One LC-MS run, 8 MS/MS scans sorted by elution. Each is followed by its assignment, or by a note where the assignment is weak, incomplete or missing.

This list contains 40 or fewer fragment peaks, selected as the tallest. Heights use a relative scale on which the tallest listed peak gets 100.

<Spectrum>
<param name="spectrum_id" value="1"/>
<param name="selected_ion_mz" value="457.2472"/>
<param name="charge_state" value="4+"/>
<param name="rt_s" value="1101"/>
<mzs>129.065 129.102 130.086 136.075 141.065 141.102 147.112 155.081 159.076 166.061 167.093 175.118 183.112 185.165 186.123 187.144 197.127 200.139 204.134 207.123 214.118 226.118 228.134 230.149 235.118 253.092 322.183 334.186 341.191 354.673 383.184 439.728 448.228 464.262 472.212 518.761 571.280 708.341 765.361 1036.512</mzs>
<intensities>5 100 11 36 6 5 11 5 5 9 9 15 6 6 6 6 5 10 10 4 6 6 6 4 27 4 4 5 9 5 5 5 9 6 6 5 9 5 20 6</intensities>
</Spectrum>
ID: TKPHVNIGTIGHVDH[Oxidation]GK
Probability correct: 55%
Runners-up: anything else [45%]
Peaks accounted for:
- y1, 147.112
- y2, 204.134
- y4, 472.212
- y5, 571.280
- y6, 708.341
- y6++, 354.673
- y7, 765.361
- y7++, 383.184
- y8++, 439.728
- y10, 1036.512
- y10++, 518.761
- b2, 230.149
- b4, 464.262
- y1-H2O, 129.102
- y1-NH3, 130.086
- y2-H2O, 186.123
- internal PHV, 334.186
- internal PHVN, 448.228

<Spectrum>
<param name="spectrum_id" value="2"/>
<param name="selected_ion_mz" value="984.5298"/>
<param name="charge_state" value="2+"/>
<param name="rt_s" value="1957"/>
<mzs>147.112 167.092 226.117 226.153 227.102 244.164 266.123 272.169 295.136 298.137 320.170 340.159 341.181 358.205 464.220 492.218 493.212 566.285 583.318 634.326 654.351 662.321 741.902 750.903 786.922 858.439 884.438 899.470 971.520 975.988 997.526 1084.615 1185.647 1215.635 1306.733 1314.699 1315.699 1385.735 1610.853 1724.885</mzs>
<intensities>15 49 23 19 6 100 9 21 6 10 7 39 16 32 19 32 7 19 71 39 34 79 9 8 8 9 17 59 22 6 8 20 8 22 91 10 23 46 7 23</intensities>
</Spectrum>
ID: VAPEAH[Carbamidomethyl]PVLLTEAPQNPK
Probability correct: 70%
Runners-up: anything else [30%]
Peaks accounted for:
- y1, 147.112
- y2, 244.164
- y3, 358.205
- y5, 583.318
- y6, 654.351
- y8, 884.438
- y9, 997.526
- y12, 1306.733
- y13++, 750.903
- y16++, 899.470
- b6, 662.321
- b8, 858.439
- b9, 971.520
- b10, 1084.615
- b11, 1185.647
- b12, 1314.699
- b13, 1385.735
- b14++, 741.902
- b15, 1610.853
- b16, 1724.885
- y2-H2O, 226.153
- y3-NH3, 341.181
- y5-NH3, 566.285
- a6, 634.326
- internal PQ, 226.117
- internal PE, 227.102
- internal AH[Carbamidomethyl], 266.123
- internal APE, 298.137
- internal PQN, 340.159
- internal PEAH[Carbamidomethyl], 492.218

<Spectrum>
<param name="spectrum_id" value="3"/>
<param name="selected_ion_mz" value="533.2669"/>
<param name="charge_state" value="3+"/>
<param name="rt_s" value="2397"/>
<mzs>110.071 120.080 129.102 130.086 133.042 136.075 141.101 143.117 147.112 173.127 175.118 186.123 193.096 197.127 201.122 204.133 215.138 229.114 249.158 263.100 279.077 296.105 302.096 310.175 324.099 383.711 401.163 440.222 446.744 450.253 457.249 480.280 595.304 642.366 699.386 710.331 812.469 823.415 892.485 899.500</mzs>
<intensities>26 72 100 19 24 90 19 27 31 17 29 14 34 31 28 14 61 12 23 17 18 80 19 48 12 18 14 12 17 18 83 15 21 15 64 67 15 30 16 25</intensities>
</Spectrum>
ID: not identified

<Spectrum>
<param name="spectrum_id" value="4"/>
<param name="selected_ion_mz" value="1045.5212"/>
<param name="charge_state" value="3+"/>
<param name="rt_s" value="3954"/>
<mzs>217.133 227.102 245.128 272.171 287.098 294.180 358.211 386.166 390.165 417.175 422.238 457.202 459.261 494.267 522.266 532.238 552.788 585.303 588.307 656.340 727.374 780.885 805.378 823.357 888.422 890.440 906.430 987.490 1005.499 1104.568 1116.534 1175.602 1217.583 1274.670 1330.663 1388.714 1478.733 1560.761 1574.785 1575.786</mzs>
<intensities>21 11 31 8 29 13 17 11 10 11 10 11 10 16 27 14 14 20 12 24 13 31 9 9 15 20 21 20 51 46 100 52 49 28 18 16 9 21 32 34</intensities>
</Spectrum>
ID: AALEHPDATVVAVND[Carbamidomethyl]PFLTPEYAAYQFK
Probability correct: 90%
Runners-up: none found
Peaks accounted for:
- y2, 294.180
- y3, 422.238
- y4, 585.303
- y5, 656.340
- y6, 727.374
- y7, 890.440
- y9, 1116.534
- y10, 1217.583
- y11, 1330.663
- y13, 1574.785
- b5, 522.266
- b8, 805.378
- b9, 906.430
- b10, 1005.499
- b11, 1104.568
- b11++, 552.788
- b12, 1175.602
- b12++, 588.307
- b13, 1274.670
- b14, 1388.714
- b15, 1560.761
- b15++, 780.885
- b9-H2O, 888.422
- b10-H2O, 987.490
- internal PF-CO, 217.133
- internal PE, 227.102
- internal PF, 245.128
- internal ND[Carbamidomethyl], 287.098
- internal PFL, 358.211
- internal VND[Carbamidomethyl], 386.166
- internal PEY, 390.165
- internal D[Carbamidomethyl]PF, 417.175
- internal AVND[Carbamidomethyl], 457.202
- internal PFLT, 459.261
- internal PEYAA, 532.238
- y13 iso1, 1575.786

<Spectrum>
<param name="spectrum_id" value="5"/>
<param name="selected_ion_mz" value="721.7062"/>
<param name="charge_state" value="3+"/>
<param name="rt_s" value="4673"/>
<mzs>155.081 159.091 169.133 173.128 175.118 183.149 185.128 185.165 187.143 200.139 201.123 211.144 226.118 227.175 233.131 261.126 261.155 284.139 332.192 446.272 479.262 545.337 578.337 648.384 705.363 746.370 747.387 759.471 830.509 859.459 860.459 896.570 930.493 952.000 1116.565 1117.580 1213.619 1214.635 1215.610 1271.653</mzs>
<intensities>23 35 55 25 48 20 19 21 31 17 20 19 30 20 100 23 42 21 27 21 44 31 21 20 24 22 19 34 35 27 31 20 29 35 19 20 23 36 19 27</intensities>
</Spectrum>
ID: M[Oxidation]LNED[Carbamidomethyl]ELRDAVLLVFANK
Probability correct: 10%
Runners-up: M[Oxidation]LNE[Carbamidomethyl]DELRDAVLLVFANK [10%]; M[Oxidation]LNEDE[Carbamidomethyl]LRDAVLLVFANK [10%]; M[Oxidation]LNEDELRD[Carbamidomethyl]AVLLVFANK [10%]; anything else [60%]
The doubt is over which residue is modified.
Peaks accounted for, assuming the first:
- y2, 261.155
- y3, 332.192
- y4, 479.262
- y5, 578.337
- b2, 261.126
- b16++, 952.000
- a2, 233.131

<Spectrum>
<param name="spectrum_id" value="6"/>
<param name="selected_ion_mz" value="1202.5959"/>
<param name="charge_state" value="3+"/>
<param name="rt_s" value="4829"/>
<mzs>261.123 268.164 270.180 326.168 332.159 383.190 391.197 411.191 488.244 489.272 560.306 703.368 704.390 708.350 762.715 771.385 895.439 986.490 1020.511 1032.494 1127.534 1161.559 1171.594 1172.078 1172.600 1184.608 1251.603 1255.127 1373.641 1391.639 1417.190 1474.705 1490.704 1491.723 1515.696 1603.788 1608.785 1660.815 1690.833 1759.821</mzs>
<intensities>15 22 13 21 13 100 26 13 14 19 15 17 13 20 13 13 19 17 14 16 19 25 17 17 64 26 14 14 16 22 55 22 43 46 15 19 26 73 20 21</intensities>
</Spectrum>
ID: [Carbamidomethyl]-GIYPAVDPLDSTSTMLQVGIVTEEHYATAENVK
Probability correct: 35%
Runners-up: anything else [65%]
Peaks accounted for:
- y4, 489.272
- y5, 560.306
- y8, 895.439
- y9, 1032.494
- y10, 1161.559
- y12, 1391.639
- y13, 1490.704
- y14, 1603.788
- y15, 1660.815
- y26++, 1417.190
- b3, 391.197
- b4, 488.244
- b13, 1373.641
- b14, 1474.705
- internal PAV, 268.164
- internal VGI, 270.180
- internal DPL, 326.168
- internal YPA, 332.159
- internal PAVD, 383.190

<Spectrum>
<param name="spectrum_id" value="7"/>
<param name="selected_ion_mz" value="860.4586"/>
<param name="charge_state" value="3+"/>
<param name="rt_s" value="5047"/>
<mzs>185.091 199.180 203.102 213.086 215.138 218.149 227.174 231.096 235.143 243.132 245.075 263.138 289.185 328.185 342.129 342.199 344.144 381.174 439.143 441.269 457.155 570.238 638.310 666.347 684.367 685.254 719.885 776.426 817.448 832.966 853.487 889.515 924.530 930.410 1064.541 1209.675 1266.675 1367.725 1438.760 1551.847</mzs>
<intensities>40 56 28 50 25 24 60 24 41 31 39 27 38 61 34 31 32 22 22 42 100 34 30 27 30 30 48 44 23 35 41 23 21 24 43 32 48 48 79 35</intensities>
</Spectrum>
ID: ETEDLDVIIIATGSEVQH[Carbamidomethyl]ALVAAK
Probability correct: 25%
Runners-up: ETEDLDVIIIATGSE[Carbamidomethyl]VQHALVAAK [10%]; anything else [65%]
The doubt is over which residue is modified.
Peaks accounted for, assuming the first:
- y2, 218.149
- y3, 289.185
- y12, 1266.675
- y13, 1367.725
- y13++, 684.367
- y14, 1438.760
- y14++, 719.885
- y15, 1551.847
- y15++, 776.426
- y16++, 832.966
- y17++, 889.515
- b2, 231.096
- b2-H2O, 213.086
- b3-H2O, 342.129
- b4-H2O, 457.155
- b5-H2O, 570.238
- a2, 203.102
- internal II-CO, 199.180
- internal II, 227.174
- internal ED, 245.075
- internal LDV, 328.185
- internal DLD, 344.144
- internal LDVI, 441.269

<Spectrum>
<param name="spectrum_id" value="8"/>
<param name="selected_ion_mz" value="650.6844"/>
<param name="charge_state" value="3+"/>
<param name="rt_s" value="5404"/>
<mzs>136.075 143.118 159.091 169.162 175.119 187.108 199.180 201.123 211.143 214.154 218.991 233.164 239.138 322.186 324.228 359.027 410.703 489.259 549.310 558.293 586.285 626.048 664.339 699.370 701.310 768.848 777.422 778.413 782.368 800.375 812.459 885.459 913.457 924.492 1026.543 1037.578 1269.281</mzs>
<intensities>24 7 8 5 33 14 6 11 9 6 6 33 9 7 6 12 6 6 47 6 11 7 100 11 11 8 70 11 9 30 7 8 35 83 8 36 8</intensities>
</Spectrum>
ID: DVN[Deamidated]KQDVLLFIDNIFR
Probability correct: 70%
Runners-up: DVNKQ[Deamidated]DVLLFIDNIFR [25%]
The doubt is over which residue is modified.
Peaks accounted for, assuming the first:
- y1, 175.119
- y2, 322.186
- y4, 549.310
- y5, 664.339
- y6, 777.422
- y7, 924.492
- y8, 1037.578
- b5, 586.285
- b6, 701.310
- b7, 800.375
- b8, 913.457
- b9, 1026.543
- b7-H2O, 782.368
- a2, 187.108

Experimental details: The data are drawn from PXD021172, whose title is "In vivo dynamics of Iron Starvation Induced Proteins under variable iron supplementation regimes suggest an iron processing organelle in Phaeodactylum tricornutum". The sample derives from Phaeodactylum tricornutum. Recorded for this sample: material: cells. The digest was prepared with trypsin. Measurements were performed with Q Exactive Plus as the instrument.